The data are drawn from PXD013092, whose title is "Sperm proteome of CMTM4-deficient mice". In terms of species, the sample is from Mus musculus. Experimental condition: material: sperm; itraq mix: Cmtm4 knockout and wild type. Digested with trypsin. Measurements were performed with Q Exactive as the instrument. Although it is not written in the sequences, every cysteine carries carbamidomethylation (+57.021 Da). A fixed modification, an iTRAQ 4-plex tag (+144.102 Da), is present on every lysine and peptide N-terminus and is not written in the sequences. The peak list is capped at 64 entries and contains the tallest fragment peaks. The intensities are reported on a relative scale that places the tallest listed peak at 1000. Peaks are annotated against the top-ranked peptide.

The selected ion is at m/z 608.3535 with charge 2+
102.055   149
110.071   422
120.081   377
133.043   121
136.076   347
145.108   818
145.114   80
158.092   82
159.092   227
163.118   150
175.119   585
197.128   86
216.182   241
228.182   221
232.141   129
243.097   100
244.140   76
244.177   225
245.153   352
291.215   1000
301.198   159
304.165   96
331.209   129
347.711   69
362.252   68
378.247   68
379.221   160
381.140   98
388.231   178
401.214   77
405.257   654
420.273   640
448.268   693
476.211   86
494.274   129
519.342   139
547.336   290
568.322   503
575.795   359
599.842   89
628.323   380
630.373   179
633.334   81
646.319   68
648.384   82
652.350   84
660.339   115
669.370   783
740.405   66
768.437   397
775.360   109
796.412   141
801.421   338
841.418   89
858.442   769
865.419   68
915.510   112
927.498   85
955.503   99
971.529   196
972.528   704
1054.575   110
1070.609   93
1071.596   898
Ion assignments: 291.215: y(1) | 405.257: y(2) | 568.322: y(3) | 669.370: y(4) | 768.437: y(5) | 915.510: y(6) | 972.528: y(7) | 244.177: b(1) | 301.198: b(2) | 448.268: b(3) | 547.336: b(4) | 648.384: b(5) | 388.231: y(2)-NH3 | 955.503: y(7)-NH3 | 630.373: b(5)-H2O | 216.182: a(1) | 420.273: a(3) | 519.342: a(4) | 599.842: p-NH3++ | 304.165: int. GFV | 120.081: Imm-F | 136.076: Imm-Y | 145.108: intact tag
Ranked matches:
1) VGFVTYNK (0.99)
Modified residues: only the fixed ones
Matched intensity: 53%
Bonds covered: 7 of 7
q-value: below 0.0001
Species: Mus musculus
Order taken from the database: none